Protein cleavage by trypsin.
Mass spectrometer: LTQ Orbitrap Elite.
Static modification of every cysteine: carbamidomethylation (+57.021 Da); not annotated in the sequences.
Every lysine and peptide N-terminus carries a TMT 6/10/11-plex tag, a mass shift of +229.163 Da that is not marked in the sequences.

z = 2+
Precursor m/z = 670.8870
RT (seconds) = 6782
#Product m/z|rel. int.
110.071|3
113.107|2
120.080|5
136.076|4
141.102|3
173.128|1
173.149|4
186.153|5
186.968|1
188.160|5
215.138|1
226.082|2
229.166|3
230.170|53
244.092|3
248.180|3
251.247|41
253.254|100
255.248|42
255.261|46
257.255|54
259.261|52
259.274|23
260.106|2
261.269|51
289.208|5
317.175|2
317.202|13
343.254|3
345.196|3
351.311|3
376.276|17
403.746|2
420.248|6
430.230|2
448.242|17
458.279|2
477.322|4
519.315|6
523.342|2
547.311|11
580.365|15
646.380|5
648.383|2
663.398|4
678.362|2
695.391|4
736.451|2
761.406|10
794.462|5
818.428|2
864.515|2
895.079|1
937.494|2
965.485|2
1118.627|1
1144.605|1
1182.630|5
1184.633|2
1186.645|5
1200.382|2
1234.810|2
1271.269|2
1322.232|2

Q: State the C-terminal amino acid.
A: Lysine, symbol K.

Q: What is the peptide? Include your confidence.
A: SMVVDGFK
Confidence in the match: 0.99

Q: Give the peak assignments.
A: y1+ +K (376.276) | y2+ +F (523.342) | y3+ +G (580.365) | y4+ +D (695.391) | y5+ +V (794.462) | b1+ +S (317.202) | b2+ +M (448.242) | b3+ +V (547.311) | b4+ +V (646.380) | b5+ +D (761.406) | b6+ +G (818.428) | y4-NH3+ (678.362) | b2-H2O+ (430.230) | a1+ (289.208) | a2+ (420.248) | a3+ (519.315) | imm. F (120.080) | whole tag (230.170)

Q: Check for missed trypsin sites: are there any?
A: No.